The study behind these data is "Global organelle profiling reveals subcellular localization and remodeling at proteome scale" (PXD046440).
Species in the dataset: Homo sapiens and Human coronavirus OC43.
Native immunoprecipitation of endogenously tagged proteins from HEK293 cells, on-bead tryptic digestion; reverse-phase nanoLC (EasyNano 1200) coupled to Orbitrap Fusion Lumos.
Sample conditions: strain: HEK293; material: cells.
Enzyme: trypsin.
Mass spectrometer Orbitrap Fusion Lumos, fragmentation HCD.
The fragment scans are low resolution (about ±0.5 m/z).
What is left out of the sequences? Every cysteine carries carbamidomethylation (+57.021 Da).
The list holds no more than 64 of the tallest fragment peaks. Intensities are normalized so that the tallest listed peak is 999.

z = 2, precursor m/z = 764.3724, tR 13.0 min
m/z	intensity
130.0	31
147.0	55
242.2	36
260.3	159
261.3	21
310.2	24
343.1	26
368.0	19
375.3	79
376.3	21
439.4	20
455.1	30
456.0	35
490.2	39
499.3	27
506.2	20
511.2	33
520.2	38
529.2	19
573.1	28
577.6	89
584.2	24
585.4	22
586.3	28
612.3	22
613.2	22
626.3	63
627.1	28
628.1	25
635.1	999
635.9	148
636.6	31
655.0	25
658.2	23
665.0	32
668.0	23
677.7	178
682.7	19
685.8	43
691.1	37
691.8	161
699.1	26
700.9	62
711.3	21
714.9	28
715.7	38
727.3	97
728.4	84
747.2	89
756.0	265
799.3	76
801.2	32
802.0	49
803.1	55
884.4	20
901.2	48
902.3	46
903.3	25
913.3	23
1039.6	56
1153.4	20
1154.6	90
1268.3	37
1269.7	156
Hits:
  RGGEVLDSSHDDIK (confidence 99%)
Formula: C62H102N20O25 | Calculated mass: 1526.7325 Da | Mass error: -1.5 ppm | Matched intensity: 48% | Cleavages seen: 8 of 13 | Species: Homo sapiens | Precursor neutral mass: 1526.730 Da | Residues the ladder does not order: R1-V5
Peak labels: y1-NH3 at 130.0; y1 at 147.0; y2-H2O at 242.2; y2 at 260.3; y3 at 375.3; y3+i at 376.3; y4 at 490.2; b5 at 499.3; b11²⁺ at 577.6; a6 at 584.2; b6 at 612.3; y5 at 627.1; b12²⁺ at 635.1; y13-H2O²⁺ or y13-NH3²⁺ at 677.7; b7 at 727.3; y7 at 801.2; b9-NH3 at 884.4; b9 at 901.2; b11 at 1153.4; b12 at 1268.3